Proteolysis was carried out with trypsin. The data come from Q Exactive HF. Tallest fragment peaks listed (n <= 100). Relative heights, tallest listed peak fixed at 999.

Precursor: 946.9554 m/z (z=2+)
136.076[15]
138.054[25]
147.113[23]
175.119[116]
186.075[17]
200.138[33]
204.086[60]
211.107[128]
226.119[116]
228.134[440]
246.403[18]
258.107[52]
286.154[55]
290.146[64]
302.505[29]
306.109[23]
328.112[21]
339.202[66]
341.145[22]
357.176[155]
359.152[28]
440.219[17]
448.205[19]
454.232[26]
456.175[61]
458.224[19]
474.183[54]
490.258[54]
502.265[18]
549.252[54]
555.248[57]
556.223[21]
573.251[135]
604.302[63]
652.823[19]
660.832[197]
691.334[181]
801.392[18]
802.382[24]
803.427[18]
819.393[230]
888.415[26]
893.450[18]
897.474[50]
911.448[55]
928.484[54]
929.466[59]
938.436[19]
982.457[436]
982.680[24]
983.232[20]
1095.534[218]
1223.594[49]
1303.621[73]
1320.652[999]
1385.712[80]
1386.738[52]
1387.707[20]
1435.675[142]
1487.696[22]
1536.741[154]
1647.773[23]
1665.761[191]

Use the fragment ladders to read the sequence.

Given a precursor m/z of 946.9554 and a charge of 2+, the neutral mass equals 1891.896 Da.

y series from the C-terminal end, starting value H2O + H+ (19.018):
y1 175.119: +156.101 = R
y2 290.146: +115.027 = D
y4 490.258: +200.112 = possibly L/I + S, or T + V (order not shown)
y5 604.302: +114.044 = N
y6 691.334: +87.032 = S
y7 819.393: +128.059 = Q
y8 982.457: +163.064 = Y
y9 1095.534: +113.077 = L/I
y10 1223.594: +128.060 = Q
y11 1320.652: +97.058 = P
y12 1435.675: +115.023 = D
y13 1536.741: +101.066 = T
From the final y ion to the full peptide (MH+): 356.16 = a stretch of undetermined residues

b ladder from the N-terminus, baseline proton = 1.007:
b2 228.134: +227.127 = possibly A + R, or L/I + N, or Q + V (order not shown)
b3 357.176: +129.042 = E
b4 458.224: +101.048 = T
b5 573.251: +115.027 = D
b? 911.448: +338.197 = a stretch of undetermined residues

Combined: [227.127 Da]ETDPQLYQSN[200.112 Da]DR. These steps give only the mass of each gap. Any L could be I.

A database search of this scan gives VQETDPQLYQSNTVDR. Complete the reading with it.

Gap 227.127 -> VQ (227.127)
Gap 200.112 -> TV (200.116)
Calculated mass 1891.891 Da; observed 1891.896 Da.

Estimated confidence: 0.99
Explained peaks:
ion	m/z
y11	1320.652
b2	228.134
y8	982.457
y7	819.393
y9	1095.534
y11^2	660.832
y14	1665.761
y6	691.334
b3	357.176
y13	1536.741
y12	1435.675
b5	573.251
b2-NH3	211.107
y1	175.119
int PQ	226.119
y11-NH3	1303.621
int PQL	339.202
y2	290.146
y5	604.302
b8	911.448
y4	490.258
int QETD	474.183
int QE	258.107
y10	1223.594
a2	200.138
int QET	359.152
int DPQL	454.232
y15-H2O^2	888.415
y14-H2O	1647.773
int DPQ	341.145
b5-NH3	556.223
b4	458.224
parent-NH3^2	938.436
int PQLY	502.265
y7-H2O	801.392
b4-H2O	440.219
immonium Y	136.076